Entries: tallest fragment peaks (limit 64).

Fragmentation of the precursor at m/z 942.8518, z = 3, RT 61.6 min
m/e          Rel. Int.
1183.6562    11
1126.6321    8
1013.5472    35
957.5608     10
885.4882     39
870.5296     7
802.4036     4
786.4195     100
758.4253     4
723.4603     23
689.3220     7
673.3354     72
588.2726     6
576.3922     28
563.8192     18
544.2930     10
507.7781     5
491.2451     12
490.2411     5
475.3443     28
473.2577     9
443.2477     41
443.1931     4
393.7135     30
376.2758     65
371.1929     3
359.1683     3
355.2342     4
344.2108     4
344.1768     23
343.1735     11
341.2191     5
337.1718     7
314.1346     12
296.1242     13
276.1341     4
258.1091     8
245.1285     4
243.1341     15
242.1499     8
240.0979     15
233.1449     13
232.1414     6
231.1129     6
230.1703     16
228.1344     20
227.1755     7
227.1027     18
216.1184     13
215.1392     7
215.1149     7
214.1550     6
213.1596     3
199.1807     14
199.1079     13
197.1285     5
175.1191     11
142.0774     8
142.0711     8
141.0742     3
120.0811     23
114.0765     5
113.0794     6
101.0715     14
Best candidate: [+229.1629]-NEAELVQLIEQFPESFFTVK[+229.1629]
Probability: 99%
Calculated mass: 2825.5257 Da; Explained intensity: 72%; Bond coverage: 15 of 19; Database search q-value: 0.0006; Neutral mass: 2825.534 Da
Identified fragments: 376.2758 y1 | 475.3443 y2 | 576.3922 y3 | 723.4603 y4 | 870.5296 y5 | 957.5608 y6 | 1183.6562 y8 | 344.2108 b1 | 473.2577 b2 | 544.2930 b3 | 673.3354 b4 | 786.4195 b5 | 885.4882 b6 | 1013.5472 b7 | 1126.6321 b8 | 758.4253 a5 | 199.1079 int. PE-28 | 199.1807 int. LI-28 | 213.1596 int. LV | 214.1550 int. QL-28 | 215.1392 int. EL-28 | 227.1027 int. PE | 227.1755 int. LI | 228.1344 int. VQ | 240.0979 int. EQ-18 | 242.1499 int. QL | 243.1341 int. EL | 245.1285 int. FP | 258.1091 int. EQ | 276.1341 int. QF | 296.1242 int. PES-18 | 314.1346 int. PES | 341.2191 int. LVQ | 355.2342 int. QLI | 371.1929 int. IEQ | 101.0715 Q immonium | 120.0811 F immonium | 230.1703 cleaved tag

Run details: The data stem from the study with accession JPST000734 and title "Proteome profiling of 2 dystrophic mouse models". Species of origin: Mus musculus. Experimental condition: strain: C57BL/6 background; material: tibialis anterior muscle; health: mixed: healthy and Duchenne muscular dystrophy models; time: 16 weeks of age; multiplexed genotypes: wild type, mdx, mdx52 (3 mice each); fraction: IEF fraction 24. Cleavage enzyme: trypsin. The spectra come from Q Exactive, and fragmentation was by HCD.